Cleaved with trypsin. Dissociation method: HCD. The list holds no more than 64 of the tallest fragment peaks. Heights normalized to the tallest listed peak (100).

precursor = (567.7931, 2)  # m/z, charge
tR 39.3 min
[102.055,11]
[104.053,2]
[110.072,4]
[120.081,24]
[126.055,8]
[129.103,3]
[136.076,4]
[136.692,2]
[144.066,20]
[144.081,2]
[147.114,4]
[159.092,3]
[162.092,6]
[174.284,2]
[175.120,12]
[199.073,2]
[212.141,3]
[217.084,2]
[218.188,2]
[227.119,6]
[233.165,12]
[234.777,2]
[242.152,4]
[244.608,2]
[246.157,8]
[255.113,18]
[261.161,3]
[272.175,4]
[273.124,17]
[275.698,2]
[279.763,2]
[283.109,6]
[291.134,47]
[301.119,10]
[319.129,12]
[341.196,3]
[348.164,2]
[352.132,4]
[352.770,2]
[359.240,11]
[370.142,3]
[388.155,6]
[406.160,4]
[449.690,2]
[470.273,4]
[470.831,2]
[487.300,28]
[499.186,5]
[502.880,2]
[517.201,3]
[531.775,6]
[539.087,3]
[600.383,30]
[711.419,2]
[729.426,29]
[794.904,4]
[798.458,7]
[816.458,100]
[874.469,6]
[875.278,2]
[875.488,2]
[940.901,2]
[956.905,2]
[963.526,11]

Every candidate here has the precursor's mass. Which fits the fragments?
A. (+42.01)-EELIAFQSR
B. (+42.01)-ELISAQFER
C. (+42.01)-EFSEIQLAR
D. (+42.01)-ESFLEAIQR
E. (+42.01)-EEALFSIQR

C, (+42.01)-EFSEIQLAR. b and y ions that find a matching peak: 2 for A, 2 for B, 10 for C, 5 for D and 2 for E.

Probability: 0.99
Assignments:
102.055 → Imm-E
120.081 → Imm-F
144.066 → a1
175.120 → y1
199.073 → int. SE-H2O
217.084 → int. SE
242.152 → int. IQ
246.157 → y2
291.134 → a2
301.119 → b2-H2O
319.129 → b2
359.240 → y3
406.160 → b3
470.273 → y4-NH3
487.300 → y4
600.383 → y5
711.419 → y6-H2O
729.426 → y6
816.458 → y7
963.526 → y8